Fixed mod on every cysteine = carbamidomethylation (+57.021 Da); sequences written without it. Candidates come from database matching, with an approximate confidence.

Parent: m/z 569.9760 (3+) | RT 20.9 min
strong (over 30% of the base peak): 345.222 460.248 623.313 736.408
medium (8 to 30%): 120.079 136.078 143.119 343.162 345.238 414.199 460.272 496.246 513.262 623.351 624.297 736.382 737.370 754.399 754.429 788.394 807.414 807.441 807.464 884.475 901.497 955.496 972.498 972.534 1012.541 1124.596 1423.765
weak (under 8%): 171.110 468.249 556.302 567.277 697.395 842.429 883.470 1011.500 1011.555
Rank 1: GLDNLAIGFAIYDLGR (confidence 0.99)
Modifications: none | Molecular formula: C78H122N20O23 | Explained intensity: 62% | Bonds covered: 10 of 15 | Measured neutral mass: 1706.906 Da | Order not fixed by the main ion series: G1-L2, D3-L5, L14-R16
Marked peaks: y3+ = 345.222, y4+ = 460.248, y5+ = 623.313, y6+ = 736.408, y7+ = 807.441, y9+ = 1011.500, y10+ = 1124.596, b2+ = 171.110, b5+ = 513.262, b7+ = 697.395, b8+ = 754.399, b10+ = 972.498, b5-NH3+ = 496.246, b6-NH3+ = 567.277, b8-NH3+ = 737.370, b9-H2O+ = 883.470, b10-NH3+ = 955.496, a2+ = 143.119, Imm-F = 120.079, Imm-Y = 136.078

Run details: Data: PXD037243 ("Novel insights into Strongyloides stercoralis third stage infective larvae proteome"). Sample from Strongyloides stercoralis. The sample: material: infective third-stage larvae (iL3); time: 3 days agar plate culture; extract: RapiGest SF in TEAB lysate, tryptic digest. Proteins were subjected to digestion with trypsin. Data acquired on TripleTOF 5600.